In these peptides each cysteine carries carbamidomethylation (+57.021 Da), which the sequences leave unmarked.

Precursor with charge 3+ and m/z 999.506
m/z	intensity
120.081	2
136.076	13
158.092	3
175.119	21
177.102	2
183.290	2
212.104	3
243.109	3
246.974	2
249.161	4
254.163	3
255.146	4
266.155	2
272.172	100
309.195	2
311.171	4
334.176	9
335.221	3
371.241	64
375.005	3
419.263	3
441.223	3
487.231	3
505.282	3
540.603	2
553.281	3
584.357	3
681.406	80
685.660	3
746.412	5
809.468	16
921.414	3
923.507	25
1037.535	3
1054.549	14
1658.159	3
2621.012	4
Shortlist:
- AVYLGELPHDQDVVEYIMNQPNVVPR isolated at M+1 [probable]
Modified residues: none
Source protein: UDP-glucose:glycoprotein glucosyltransferase 1 (UGGT1, Q9NYU2)
Location: 669-694
Measured neutral mass: 2995.496 Da (M+1 peak)
Order not shown by the fragments: A1-Y3, L4-L7, P8-I17, N22-V23
Peaks accounted for: imm(Y) at 136.08, y1-NH3 at 158.09, y1 at 175.12, internal PN at 212.10, internal NQ at 243.11, y2-H2O at 254.16, y2-NH3 at 255.15, y2 at 272.17, internal PNV at 311.17, b3 at 334.18, y3 at 371.24, internal IMNQ at 487.23, y5 at 584.36, y6 at 681.41, b7 at 746.41, y7 at 809.47, y8 at 923.51, y9 at 1054.55

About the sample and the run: The sample was prepared from Homo sapiens. The proteins underwent trypsin digestion. Frag. method: HCD.